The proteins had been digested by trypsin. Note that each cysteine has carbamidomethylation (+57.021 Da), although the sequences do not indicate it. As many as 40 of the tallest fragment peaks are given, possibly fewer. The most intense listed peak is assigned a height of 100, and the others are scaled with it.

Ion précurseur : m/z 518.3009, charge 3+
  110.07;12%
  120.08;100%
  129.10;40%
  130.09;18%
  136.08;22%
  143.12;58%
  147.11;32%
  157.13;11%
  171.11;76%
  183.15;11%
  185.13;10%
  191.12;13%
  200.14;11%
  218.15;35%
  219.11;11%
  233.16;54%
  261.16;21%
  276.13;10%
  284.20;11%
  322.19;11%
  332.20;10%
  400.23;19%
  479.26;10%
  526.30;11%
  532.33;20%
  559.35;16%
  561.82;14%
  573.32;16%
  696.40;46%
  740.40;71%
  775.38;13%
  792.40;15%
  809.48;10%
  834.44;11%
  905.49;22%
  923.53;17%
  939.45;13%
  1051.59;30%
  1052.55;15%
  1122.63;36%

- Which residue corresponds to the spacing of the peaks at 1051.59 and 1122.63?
  Spacing 71.04 -> alanine (A), residue mass 71.04.

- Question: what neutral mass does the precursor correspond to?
  Neutral mass: 1551.881 Da; formula: (m/z − 1.00728) × 3.

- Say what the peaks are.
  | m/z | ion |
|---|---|
| 120.08 | imm(F) |
| 171.11 | b2 |
| 143.12 | a2 |
| 233.16 | int(LF-CO) |
| 696.40 | y6 |
| 129.10 | y1-H2O |
| 1122.63 | y11 |
| 218.15 | y2 |
| 147.11 | y1 |
| 1051.59 | y10 |
| 261.16 | int(LF) |
| 130.09 | y1-NH3 |
| 923.53 | y8 |
| 559.35 | y5 |
| 561.82 | y11++ |
| 191.12 | int(FA-CO) |
| 157.13 | int(AL-CO) |
| 200.14 | y2-H2O |
| 526.30 | y10++ |
| 284.20 | b3 |
| 219.11 | int(FA) |
| 332.20 | int(ALF) |
| 276.13 | int(FAG) |
| 809.48 | y7 |
| 185.13 | int(AL) |
| 479.26 | int(IHDI) |

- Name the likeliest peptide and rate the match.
  VALFAGANIHDIIAK, probability 0.99

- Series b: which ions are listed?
  b2 and b3.

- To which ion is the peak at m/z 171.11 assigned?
  m/z 171.11 corresponds to b2, i.e. the first 2 residues (VA), charge 1+.